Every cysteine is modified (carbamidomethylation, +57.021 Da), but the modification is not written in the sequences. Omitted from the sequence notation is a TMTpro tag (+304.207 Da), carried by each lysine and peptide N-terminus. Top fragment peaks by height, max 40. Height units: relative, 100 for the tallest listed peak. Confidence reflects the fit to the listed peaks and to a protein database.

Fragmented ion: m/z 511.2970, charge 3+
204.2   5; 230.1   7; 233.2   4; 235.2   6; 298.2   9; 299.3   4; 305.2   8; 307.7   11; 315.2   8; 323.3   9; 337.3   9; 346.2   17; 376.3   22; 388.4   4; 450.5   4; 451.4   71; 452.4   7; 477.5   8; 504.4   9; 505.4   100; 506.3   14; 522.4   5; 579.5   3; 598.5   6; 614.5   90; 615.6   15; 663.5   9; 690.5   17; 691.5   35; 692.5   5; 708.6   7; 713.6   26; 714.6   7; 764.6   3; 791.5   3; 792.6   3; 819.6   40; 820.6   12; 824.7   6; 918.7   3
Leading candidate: AEWQVYK (very high, 99%)
PTMs: only the fixed ones | Formula: C60[13C]14H112N12[15N]4O18 | Share of listed intensity explained: 57% | Bonds covered: 5 of 6 | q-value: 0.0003 | Protein: Transcription factor A, mitochondrial (TFAM, Q00059)
Matched peaks:
* 614.5 = y2
* 451.4 = y1
* 819.6 = b4
* 691.5 = b3
* 713.6 = y3
* 376.3 = b1
* 615.6 = y2 iso1
* 820.6 = b4 iso1
* 307.7 = y2²⁺
* 663.5 = a3
* 477.5 = a2
* 714.6 = y3 iso1
* 452.4 = y1 iso1
* 692.5 = b3 iso1
* 918.7 = b5

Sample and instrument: Sample organism: Homo sapiens. Enzymatic digestion was performed using trypsin. How were the spectra acquired? On Orbitrap Eclipse, using HCD. Fragments were measured at unit resolution, so match them within 0.5 m/z.